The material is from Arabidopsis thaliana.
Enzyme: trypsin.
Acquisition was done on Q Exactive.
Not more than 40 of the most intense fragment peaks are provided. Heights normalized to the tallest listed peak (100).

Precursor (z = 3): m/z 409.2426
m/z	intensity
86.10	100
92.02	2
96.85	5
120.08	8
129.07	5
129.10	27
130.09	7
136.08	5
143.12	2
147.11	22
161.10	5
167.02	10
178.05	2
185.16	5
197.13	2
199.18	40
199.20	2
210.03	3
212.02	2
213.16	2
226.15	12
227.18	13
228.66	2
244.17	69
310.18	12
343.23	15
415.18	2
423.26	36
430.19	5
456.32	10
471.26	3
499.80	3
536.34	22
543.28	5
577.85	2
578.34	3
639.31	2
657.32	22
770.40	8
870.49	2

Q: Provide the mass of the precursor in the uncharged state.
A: The neutral mass is 1224.706 Da, from (m/z − 1.00728) × 3.

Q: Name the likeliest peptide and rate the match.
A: AGVKDEGLIVPK (prob. 99%)

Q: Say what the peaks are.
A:
86.10 → L/I immonium
244.17 → y2+
199.18 → internal-LI-CO
129.10 → y1-H2O+
657.32 → b7+
147.11 → y1+
343.23 → y3+
227.18 → internal-LI
226.15 → y2-H2O+
456.32 → y4+
770.40 → b8+
130.09 → y1-NH3+
129.07 → b2+
430.19 → internal-KDEG
185.16 → internal-IV-CO
499.80 → y9++
471.26 → b5+
415.18 → internal-DEGL
197.13 → internal-VP
639.31 → b7-H2O+
213.16 → internal-IV
228.66 → y4++
577.85 → y11++
870.49 → y8+

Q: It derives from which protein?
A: (thale cress) hypothetical protein (AT9943_LOCUS3315, A0A7G2E0K4), residues 243 to 254 (other genes whose proteins hold it: 5).